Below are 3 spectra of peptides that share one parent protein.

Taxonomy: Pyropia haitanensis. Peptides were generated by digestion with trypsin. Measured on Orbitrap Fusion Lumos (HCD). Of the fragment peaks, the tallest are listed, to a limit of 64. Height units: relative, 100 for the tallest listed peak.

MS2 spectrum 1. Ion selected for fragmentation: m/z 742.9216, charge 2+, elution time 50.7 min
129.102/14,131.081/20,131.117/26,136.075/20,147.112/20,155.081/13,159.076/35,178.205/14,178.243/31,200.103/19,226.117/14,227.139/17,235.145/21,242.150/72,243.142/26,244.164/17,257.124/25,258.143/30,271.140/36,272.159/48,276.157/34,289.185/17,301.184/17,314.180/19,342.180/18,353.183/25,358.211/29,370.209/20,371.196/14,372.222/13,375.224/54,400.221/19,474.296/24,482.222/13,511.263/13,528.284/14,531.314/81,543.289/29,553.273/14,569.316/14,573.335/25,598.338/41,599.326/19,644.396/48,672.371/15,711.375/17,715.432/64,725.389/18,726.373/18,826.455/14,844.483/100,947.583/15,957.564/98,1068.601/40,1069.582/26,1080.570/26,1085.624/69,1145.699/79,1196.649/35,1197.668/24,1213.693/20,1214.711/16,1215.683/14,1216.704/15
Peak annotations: [(147.112, "y1"), (276.157, "y2"), (375.224, "y3"), (474.296, "y4"), (531.314, "y5"), (644.396, "y6"), (715.432, "y7"), (844.483, "y8"), (957.564, "y9"), (1085.624, "y10"), (1213.693, "y11"), (159.076, "b2"), (272.159, "b3"), (400.221, "b4"), (528.284, "b5"), (129.102, "y1-H2O"), (258.143, "y2-H2O"), (826.455, "y8-H2O"), (1068.601, "y10-NH3"), (1196.649, "y11-NH3"), (598.338, "y11-H2O++"), (131.081, "a2"), (244.164, "a3"), (372.222, "a4"), (242.150, "internal LQ"), (257.124, "internal QQ"), (353.183, "internal QLE-H2O"), (370.209, "internal LQQ"), (371.196, "internal QLE")]
Peptide candidates:
#1 SALQQLEALGVVEK (prob. 99%)

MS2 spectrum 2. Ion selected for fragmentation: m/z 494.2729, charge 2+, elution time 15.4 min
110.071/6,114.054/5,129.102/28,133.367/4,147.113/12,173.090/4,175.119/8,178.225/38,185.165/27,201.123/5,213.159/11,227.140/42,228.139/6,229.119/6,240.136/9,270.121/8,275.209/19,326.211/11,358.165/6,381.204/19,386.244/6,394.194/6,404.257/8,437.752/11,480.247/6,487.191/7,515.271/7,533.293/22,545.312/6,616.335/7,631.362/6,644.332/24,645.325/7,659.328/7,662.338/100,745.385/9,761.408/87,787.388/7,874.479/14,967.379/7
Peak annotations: [(147.113, "y1"), (275.209, "y2"), (404.257, "y3"), (533.293, "y4"), (662.338, "y5"), (761.408, "y6"), (381.204, "y6++"), (874.479, "y7"), (437.752, "y7++"), (114.054, "b1"), (227.140, "b2"), (326.211, "b3"), (129.102, "y1-H2O"), (386.244, "y3-H2O"), (644.332, "y5-H2O"), (185.165, "internal LV-CO"), (201.123, "internal VE-CO"), (213.159, "internal LV"), (229.119, "internal VE"), (358.165, "internal VEE")]
Peptide candidates:
#1 (ac)-ALVEEEKK (prob. 99%)

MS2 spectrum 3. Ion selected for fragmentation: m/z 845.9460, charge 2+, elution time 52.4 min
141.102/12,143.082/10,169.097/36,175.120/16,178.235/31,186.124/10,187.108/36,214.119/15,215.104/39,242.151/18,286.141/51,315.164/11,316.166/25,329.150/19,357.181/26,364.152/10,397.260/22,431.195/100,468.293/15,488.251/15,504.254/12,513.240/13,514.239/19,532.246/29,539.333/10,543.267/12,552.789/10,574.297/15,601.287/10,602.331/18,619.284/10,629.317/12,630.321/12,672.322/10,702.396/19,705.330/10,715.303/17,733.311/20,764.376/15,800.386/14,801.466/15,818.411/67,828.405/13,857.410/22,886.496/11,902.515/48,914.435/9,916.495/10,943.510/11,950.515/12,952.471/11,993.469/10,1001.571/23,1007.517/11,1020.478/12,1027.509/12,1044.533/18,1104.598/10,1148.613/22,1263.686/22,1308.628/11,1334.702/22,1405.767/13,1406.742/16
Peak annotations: [(397.260, "y3"), (468.293, "y4"), (539.333, "y5"), (702.396, "y6"), (801.466, "y7"), (902.515, "y8"), (1001.571, "y9"), (1263.686, "y11"), (1334.702, "y12"), (1405.767, "y13"), (215.104, "b2"), (286.141, "b3"), (357.181, "b4"), (187.108, "a2"), (214.119, "internal AAA"), (242.151, "internal VAA"), (329.150, "internal AAAD")]
Peptide candidates:
#1 DVAAADFVTVYAAHLK (prob. 99%)

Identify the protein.
Uncharacterized protein (I4F81_004242, A0ACC3BUE2, Pyropia yezoensis).

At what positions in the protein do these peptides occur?
ALVEEEKK (2-9), DVAAADFVTVYAAHLK (17-32), SALQQLEALGVVEK (111-124).

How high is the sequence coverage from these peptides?
38 of 151 residues; coverage 25%.